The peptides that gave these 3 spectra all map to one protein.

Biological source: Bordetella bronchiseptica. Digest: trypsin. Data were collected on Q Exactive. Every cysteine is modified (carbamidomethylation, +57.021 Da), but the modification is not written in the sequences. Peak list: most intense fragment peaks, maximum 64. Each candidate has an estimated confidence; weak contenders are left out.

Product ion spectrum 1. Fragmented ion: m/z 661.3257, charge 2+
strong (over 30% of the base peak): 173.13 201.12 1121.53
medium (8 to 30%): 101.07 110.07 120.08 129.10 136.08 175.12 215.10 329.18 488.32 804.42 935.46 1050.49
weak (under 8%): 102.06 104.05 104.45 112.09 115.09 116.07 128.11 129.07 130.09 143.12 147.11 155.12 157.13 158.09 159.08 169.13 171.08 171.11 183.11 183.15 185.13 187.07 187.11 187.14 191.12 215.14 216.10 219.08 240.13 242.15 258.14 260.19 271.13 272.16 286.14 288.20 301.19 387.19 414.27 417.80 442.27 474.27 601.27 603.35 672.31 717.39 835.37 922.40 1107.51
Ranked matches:
1) TVADMSNDTVLR, confident
Fragment matches:
y1: 175.12
y2: 288.20
y4: 488.32
y5: 603.35
y6: 717.39
y7: 804.42
y8: 935.46
y9: 1050.49
y10: 1121.53
b2: 201.12
b3: 272.16
b4: 387.19
y1-17: 158.09
b2-18: 183.11
a2: 173.13
internal VA-28: 143.12
internal AD-28: 159.08
internal VA: 171.11
internal AD: 187.07
internal MS: 219.08
internal VAD: 286.14
M immonium: 104.05
R-17 immonium: 112.09

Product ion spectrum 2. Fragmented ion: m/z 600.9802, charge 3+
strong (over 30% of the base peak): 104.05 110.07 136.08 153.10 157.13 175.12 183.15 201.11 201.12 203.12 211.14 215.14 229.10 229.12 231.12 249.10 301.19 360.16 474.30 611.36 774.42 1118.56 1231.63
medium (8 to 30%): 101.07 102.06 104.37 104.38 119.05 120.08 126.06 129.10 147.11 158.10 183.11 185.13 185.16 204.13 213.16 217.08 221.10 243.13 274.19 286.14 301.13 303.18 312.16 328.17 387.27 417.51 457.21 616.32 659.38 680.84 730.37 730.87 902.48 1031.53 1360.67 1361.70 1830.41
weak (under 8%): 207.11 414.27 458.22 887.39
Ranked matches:
1) LPMVELSEQYHSLVR, confident
Fragment matches:
y1: 175.12
y2: 274.19
y3: 387.27
y4: 474.30
y5: 611.36
y6: 774.42
y7: 902.48
y8: 1031.53
y9: 1118.56
y10: 1231.63
y10(2+): 616.32
y11: 1360.67
y11(2+): 680.84
y12(2+): 730.37
b2: 211.14
a2: 183.15
internal PMV: 328.17
internal MVE: 360.16
internal PMVE: 457.21
internal LSEQ: 458.22
Q immonium: 101.07
E immonium: 102.06
M immonium: 104.05
H immonium: 110.07
Y immonium: 136.08
y12(2+) iso1: 730.87

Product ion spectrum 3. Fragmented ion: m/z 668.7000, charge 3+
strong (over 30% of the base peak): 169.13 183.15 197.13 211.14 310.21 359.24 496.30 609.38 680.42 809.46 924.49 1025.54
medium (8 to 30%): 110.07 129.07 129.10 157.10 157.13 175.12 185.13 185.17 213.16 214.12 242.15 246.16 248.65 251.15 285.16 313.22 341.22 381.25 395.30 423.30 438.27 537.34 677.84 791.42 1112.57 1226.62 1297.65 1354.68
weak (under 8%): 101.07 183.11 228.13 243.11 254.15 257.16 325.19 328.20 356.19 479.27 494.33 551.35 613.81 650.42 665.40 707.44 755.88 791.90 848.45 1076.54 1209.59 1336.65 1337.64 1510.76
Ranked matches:
1) IPVIAGVGANSTDEAIHLAR, confident
Fragment matches:
y1: 175.12
y2: 246.16
y3: 359.24
y4: 496.30
y4(2+): 248.65
y5: 609.38
y6: 680.42
y7: 809.46
y8: 924.49
y9: 1025.54
y10: 1112.57
y11: 1226.62
y11(2+): 613.81
y12: 1297.65
y13: 1354.68
y13(2+): 677.84
y15: 1510.76
y15(2+): 755.88
b2: 211.14
b3: 310.21
b4: 423.30
b5: 494.33
b6: 551.35
b7: 650.42
b8: 707.44
y4-17: 479.27
y11-17: 1209.59
y13-17: 1337.64
a2: 183.15
a4: 395.30
internal AG-28: 101.07
internal AG: 129.07
internal GV-28: 129.10
internal GV: 157.10
internal IA-28: 157.13
internal PV-28: 169.13
internal IA: 185.13
internal VI-28: 185.17
internal PV: 197.13
internal VI: 213.16
internal GVG: 214.12
internal AGV: 228.13
internal IAG: 242.15
internal GAN: 243.11
internal IH: 251.15
internal AGVG: 285.16
internal VIAG: 341.22
internal PVIA: 381.25
internal PVIAG: 438.27
internal PVIAGV: 537.34
H immonium: 110.07

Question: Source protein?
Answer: 4-hydroxy-tetrahydrodipicolinate synthase (dapA_2, A0ABR4R9T3).

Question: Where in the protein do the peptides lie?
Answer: IPVIAGVGANSTDEAIHLAR (96-115), TVADMSNDTVLR (164-175), LPMVELSEQYHSLVR (293-307).

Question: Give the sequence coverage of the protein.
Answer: Of the 316 residues in the protein, the peptides cover 47, or 15%.